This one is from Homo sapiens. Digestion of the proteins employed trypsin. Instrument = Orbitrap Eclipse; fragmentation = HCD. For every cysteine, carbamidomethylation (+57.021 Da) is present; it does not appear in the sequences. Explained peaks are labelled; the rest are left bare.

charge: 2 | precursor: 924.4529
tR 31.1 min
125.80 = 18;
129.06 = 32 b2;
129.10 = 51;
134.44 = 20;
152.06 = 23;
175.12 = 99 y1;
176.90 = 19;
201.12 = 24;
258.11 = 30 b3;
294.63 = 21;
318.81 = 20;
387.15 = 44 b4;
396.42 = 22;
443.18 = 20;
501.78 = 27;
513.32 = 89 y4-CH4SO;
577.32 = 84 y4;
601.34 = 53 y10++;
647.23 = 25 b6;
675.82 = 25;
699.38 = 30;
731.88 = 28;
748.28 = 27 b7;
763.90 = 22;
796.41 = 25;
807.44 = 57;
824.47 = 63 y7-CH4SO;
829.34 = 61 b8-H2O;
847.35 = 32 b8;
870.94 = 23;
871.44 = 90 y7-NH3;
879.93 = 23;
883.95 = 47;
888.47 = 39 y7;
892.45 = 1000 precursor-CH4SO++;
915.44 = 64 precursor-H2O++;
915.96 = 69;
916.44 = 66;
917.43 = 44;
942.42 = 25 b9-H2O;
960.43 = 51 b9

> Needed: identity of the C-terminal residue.
R, that is, arginine.

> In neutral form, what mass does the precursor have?
Neutral mass = 2 × (m/z − 1.00728) = 1846.891 Da.

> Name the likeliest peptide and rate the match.
1) GAEEMETVIPVDVM[+15.9949]RR | 99%

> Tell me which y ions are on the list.
y1, y4, y7 and y10.